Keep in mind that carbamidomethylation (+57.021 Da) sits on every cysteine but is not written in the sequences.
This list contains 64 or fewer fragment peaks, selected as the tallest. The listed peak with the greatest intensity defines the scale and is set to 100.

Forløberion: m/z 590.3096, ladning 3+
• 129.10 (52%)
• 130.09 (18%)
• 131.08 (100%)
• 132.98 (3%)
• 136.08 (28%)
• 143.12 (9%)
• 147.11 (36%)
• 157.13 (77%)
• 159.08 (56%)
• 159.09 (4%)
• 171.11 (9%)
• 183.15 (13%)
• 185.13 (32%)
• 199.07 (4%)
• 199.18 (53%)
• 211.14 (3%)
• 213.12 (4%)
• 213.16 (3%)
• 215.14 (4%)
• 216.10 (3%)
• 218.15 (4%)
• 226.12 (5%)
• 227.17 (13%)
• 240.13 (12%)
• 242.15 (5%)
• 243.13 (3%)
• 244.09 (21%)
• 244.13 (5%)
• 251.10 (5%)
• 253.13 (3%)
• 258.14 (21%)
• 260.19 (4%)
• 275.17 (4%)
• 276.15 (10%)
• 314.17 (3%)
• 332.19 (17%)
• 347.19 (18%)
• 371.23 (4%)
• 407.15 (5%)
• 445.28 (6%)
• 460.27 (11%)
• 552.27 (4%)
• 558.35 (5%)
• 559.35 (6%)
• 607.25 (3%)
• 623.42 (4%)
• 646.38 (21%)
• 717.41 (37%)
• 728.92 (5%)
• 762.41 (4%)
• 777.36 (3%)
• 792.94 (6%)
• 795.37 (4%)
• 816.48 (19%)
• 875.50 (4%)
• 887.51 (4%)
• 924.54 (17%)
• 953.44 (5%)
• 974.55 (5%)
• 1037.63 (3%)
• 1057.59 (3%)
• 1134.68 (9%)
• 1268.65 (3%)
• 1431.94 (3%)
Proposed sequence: SAVDKFM(+15.99)SAVASVLAEK 99%
Modifications: oxidation on M7 | Elemental formula: C77H129N19O26S | Monoisotopic mass: 1767.9077 Da | Precursor mass error: -0.4 ppm | Share of listed intensity explained: 68% | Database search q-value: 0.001 | From protein: Hemoglobin alpha, subunit D (HBAD, B5FXM1) | Species: Taeniopygia guttata | Observed mass: 1767.907 Da | Order not fixed by the main ion series: S1-A2, D4-K5, F6-M7
Fragment matches: 131.08 a2; 157.13 int. LA-CO; 159.08 b2; 129.10 y1-H2O; 717.41 y7; 147.11 y1; 185.13 int. LA; 258.14 b3; 646.38 y6; 816.48 y8; 130.09 y1-NH3; 347.19 y3; 240.13 b3-H2O; 460.27 y4; 276.15 y2; 171.11 int. AV; 143.12 int. AV-CO; 559.35 y5; 974.55 y10; 242.15 int. AVA; 244.13 int. DK; 953.44 b9; 371.23 int. ASVL; 887.51 y9; 795.37 b7; 213.16 int. VL; 777.36 b7-H2O; 1268.65 y12; 1057.59 y11-CH4SO; 314.17 int. LAE

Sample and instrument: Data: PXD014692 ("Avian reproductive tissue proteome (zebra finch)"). Sample origin: Taeniopygia guttata. The digesting enzyme was trypsin. For these measurements the instrument was Q Exactive and fragmentation was done by HCD.